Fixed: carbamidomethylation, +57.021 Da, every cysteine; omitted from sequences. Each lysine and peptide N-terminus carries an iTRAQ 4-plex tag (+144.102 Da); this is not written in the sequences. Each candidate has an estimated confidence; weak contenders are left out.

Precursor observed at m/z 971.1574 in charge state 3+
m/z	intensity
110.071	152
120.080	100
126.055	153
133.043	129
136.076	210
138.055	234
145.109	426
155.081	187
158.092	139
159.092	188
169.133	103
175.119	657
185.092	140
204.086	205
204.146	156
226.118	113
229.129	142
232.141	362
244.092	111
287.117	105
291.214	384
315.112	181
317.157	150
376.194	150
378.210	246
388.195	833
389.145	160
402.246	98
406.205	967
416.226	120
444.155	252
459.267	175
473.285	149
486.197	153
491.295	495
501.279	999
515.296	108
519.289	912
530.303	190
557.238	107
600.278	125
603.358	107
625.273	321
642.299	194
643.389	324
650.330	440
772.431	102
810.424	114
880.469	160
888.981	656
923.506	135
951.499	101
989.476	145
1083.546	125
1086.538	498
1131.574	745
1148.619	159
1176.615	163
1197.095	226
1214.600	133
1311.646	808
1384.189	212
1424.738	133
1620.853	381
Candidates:
1. SSSLMPSWDRPVLPGAPGCELAGGVAR - 0.99
Elemental formula: C123[13C]3H203N36[15N]O38S2 | Error: -3.4 ppm | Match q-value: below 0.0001 | Protein: Actin-like protein 10 (Actl10, A2AKE7) | Protein positions: 9-35 | Measured neutral mass: 2910.450 Da
Fragment assignments:
  175.119 y1+ +R
  402.246 y4+ +GVA
  459.267 y5+ +G
  530.303 y6+ +A
  643.389 y7+ +L
  772.431 y8+ +E
  989.476 y10+ +GC
  1086.538 y11+ +P
  1214.600 y13+ +GA
  1311.646 y14+ +P
  1424.738 y15+ +L
  1620.853 y17+ +PV
  888.981 y18++ +R
  1131.574 y22++
  1197.095 y23++ +M
  232.141 b1+ +S
  406.205 b3+ +SS
  519.289 b4+ +L
  650.330 b5+ +M
  158.092 y1-NH3+
  229.129 y2-NH3+
  880.469 y18-NH3++
  388.195 b3-H2O+
  501.279 b4-H2O+
  204.146 a1+
  378.210 a3+
  491.295 a4+
  155.081 int. PG
  185.092 int. PS
  226.118 int. PGA
  315.112 int. PGC
  389.145 int. SWD
  444.155 int. PGCE
  486.197 int. PSWD
  557.238 int. PGCEL
  642.299 int. PSWDR
  133.043 immonium C(cam)
  159.092 immonium W
  145.109 whole tag

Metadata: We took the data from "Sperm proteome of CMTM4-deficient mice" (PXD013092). The sample is from Mus musculus. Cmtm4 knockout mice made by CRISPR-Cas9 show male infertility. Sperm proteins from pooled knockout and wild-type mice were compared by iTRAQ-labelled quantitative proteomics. Experimental condition: material: sperm; itraq mix: Cmtm4 knockout and wild type. Digestion of the proteins employed trypsin. Spectra from Q Exactive.